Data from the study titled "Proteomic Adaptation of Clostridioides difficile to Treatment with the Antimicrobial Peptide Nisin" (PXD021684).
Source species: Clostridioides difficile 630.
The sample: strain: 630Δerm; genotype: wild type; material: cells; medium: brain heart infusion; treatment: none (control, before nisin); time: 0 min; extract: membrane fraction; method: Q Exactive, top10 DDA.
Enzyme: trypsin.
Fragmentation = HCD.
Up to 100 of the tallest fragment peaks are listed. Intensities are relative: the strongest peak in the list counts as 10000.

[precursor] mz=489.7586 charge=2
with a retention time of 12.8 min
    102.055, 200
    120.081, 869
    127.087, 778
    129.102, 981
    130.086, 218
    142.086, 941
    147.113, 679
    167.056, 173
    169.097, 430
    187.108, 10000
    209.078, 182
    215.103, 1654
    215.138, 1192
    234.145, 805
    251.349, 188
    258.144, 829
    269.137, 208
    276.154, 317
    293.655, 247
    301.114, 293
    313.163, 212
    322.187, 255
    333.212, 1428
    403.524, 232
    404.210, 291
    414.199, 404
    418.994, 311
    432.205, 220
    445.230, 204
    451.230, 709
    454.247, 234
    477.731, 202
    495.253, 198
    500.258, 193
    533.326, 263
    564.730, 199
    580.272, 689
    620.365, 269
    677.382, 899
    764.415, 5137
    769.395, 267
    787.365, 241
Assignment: DVSGSSIVSK (99%)
PTMs: none | Elemental formula: C40H71N11O17 | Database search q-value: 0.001 | From protein: PTS system, mannose/fructose/sorbose IID component (CD630_10780, Q18AT2) | Location: 183-192 | Species: Clostridioides difficile | Observed mass: 977.503 Da
Peak assignments: y1-18 = 129.102, y1-17 = 130.086, y1 = 147.113, a2 = 187.108, b2 = 215.103, y2 = 234.145, y3 = 333.212, y5 = 533.326, y6 = 620.365, y7 = 677.382, y8 = 764.415